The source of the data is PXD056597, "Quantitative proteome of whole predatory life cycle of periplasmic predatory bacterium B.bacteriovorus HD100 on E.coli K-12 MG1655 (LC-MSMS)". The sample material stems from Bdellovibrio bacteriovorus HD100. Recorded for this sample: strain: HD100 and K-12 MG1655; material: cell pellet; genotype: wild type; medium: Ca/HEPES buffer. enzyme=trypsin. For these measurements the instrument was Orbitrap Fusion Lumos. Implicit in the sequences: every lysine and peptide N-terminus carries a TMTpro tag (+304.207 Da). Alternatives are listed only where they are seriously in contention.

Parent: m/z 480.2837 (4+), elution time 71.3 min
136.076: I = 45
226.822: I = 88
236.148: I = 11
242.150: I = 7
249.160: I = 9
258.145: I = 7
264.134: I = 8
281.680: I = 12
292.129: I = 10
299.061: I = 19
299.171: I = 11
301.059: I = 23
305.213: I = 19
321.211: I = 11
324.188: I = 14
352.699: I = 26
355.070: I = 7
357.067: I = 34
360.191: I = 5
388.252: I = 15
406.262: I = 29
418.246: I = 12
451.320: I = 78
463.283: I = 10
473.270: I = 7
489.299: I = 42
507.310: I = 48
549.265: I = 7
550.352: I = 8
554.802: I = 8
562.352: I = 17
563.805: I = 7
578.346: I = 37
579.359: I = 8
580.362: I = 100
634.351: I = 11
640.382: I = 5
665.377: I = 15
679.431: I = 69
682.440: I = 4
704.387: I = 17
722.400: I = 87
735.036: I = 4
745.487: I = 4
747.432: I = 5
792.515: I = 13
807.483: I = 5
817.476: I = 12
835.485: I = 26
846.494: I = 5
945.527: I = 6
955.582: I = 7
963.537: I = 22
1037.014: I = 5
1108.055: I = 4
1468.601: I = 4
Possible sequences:
1. TTASGLQYIVEK (99%)
Modified residues: only the fixed ones | Elemental formula: C74[13C]14H146N16[15N]4O26 | Monoisotopic mass: 1917.1068 Da | Precursor mass error: -0.6 ppm | Bonds covered: 11 of 11 | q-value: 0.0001 | Protein match: Peptidyl-prolyl cis-trans isomerase (fkpA, Q6MK44) | Organism: Bdellovibrio bacteriovorus | Residues the ladder does not order: none
Matched peaks: 580.362 -> y2 | 722.400 -> b5 | 451.320 -> y1 | 679.431 -> y3 | 507.310 -> b2 | 136.076 -> imm(Y) | 489.299 -> b2-H2O | 578.346 -> b3 | 406.262 -> b1 | 835.485 -> b6 | 963.537 -> b7 | 305.213 -> whole tag | 562.352 -> y2-H2O | 704.387 -> b5-H2O | 388.252 -> y4-NH3++ | 665.377 -> b4 | 792.515 -> y4 | 281.680 -> y2-H2O++ | 817.476 -> b6-H2O | 299.171 -> internal GLQ | 292.129 -> internal QY | 264.134 -> internal QY-CO | 550.352 -> a3 | 258.145 -> internal SGL | 242.150 -> internal LQ | 955.582 -> y5 | 945.527 -> b7-H2O